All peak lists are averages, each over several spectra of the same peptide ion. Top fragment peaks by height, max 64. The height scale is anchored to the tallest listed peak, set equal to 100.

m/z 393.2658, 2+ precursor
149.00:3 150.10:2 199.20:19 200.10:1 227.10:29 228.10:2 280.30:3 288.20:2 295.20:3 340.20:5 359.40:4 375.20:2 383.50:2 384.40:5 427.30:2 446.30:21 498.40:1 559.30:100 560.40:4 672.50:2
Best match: LLISAIR
Estimated probability: 0.35
Alternatives: LLLSALR, 0.35; LILSALR, 0.25
The I/L forms fit the peaks equally well.
Peak identities (first sequence):
199.20,a2
227.10,b2
280.30,y5²⁺
288.20,y2
340.20,b3
359.40,y3
384.40,parent-H2O²⁺
427.30,b4
446.30,y4
498.40,b5
559.30,y5
560.40,y5 13C

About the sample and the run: The sample was sourced from Schizosaccharomyces pombe. Dissociation method: CID. The fragment scans are low resolution (about ±0.5 m/z).